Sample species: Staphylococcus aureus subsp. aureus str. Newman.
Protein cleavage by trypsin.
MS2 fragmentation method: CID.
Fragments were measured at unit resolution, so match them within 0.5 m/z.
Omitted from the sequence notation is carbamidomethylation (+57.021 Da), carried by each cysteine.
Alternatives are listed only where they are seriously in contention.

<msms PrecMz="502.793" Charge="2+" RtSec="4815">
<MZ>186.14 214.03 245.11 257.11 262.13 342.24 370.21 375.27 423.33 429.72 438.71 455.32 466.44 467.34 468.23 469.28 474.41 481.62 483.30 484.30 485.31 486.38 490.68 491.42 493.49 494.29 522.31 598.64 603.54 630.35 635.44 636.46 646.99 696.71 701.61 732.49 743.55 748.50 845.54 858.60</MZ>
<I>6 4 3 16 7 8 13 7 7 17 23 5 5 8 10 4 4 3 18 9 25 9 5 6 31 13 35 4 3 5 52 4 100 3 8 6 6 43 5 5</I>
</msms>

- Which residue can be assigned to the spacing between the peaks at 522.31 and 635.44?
  They sit 113.13 apart, and that matches leucine or isoleucine (L/I) (residue mass 113.08).

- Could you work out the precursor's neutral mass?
  The value is 1003.571 Da, the product of (m/z − 1.00728) and 2.

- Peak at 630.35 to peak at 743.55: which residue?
  That is a gap of 113.20, so it matches leucine or isoleucine (L/I) (residue mass 113.08).

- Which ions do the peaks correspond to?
  y2 +DK 262.13, y3 +L 375.27, y4 +F 522.31, y5 +I 635.44, y6 +I 748.50, y7^2 +Q 438.71, y8^2 +G 467.34, b3 +AGQ 257.11, b4 +I 370.21, b5 +I 483.30, b6 +F 630.35, b7 +L 743.55, y2-NH3 245.11, a4 342.24, a5 455.32, precursor-H2O^2 493.49, y5 M+1 636.46

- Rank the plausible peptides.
  AGQIIFLDK
Confidence in the match: confident

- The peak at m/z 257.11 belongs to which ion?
  The signal at m/z 257.11 corresponds to b3, namely the first 3 residues (AGQ), charge 1+.

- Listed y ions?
  y2, y3, y4, y5, y6, y7 and y8.